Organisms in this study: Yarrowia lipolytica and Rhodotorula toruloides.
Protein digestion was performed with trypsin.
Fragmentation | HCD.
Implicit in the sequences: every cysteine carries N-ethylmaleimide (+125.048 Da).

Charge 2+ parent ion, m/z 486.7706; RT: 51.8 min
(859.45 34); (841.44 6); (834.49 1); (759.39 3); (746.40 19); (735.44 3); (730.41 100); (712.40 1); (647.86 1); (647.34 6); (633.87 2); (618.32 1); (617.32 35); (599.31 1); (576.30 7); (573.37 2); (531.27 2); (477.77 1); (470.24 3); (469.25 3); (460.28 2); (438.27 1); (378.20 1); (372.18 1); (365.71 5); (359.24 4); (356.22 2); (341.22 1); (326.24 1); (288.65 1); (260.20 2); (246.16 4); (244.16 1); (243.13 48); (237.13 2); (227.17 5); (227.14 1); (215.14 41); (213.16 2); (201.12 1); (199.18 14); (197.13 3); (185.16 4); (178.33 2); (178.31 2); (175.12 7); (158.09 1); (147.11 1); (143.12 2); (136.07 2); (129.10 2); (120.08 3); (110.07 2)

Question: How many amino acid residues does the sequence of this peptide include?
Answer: Peptide length = 8 residues.

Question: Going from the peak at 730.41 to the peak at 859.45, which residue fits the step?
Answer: Observed 129.04, residue mass 129.04, matched to glutamate (E).

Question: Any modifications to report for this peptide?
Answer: Reportable modification: yes; deamidation on Q5.

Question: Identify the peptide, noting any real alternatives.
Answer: IEIEQ(deam)LAR
Match probability: 0.98
Competing matches: none in contention

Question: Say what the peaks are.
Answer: 158.09 -> y1-NH3, 175.12 -> y1, 215.14 -> a2, 243.13 -> b2, 246.16 -> y2, 356.22 -> b3, 359.24 -> y3, 365.71 -> y6++, 372.18 -> internal EIE, 477.77 -> p-H2O++, 599.31 -> y5-H2O, 617.32 -> y5, 712.40 -> y6-H2O, 730.41 -> y6, 841.44 -> y7-H2O, 859.45 -> y7